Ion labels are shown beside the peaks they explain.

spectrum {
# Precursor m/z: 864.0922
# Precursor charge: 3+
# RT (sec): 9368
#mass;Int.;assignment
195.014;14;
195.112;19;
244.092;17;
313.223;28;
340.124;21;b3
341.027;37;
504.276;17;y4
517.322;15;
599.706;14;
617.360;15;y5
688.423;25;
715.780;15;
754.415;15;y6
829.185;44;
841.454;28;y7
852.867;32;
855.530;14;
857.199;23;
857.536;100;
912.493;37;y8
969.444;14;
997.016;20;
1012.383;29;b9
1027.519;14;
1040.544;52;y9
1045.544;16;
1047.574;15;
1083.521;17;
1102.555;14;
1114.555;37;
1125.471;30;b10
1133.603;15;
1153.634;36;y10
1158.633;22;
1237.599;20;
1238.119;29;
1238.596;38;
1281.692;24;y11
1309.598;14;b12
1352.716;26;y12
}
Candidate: SN[Deamidated]HEEEVADLLAQIQASHITVER
Reliability: 95%
Not ruled out: none close
Formula: C109H176N32O41
Monoisotopic mass: 2589.2671 Da
Matched intensity: 34%
Cleavages seen: 12 of 22
Observed mass: 2589.255 Da
Stretches of unproven order: S1-H3, E4-D9, T20-R23

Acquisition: Species listed for the study: Macaca mulatta and Rattus norvegicus. The sample: material: dorsolateral prefrontal cortex; time: 25.3 years of age; age group: aged; extract: heat-stable fraction, total lysate (unenriched). Proteolysis was carried out with trypsin. Note that the instrument was Q Exactive.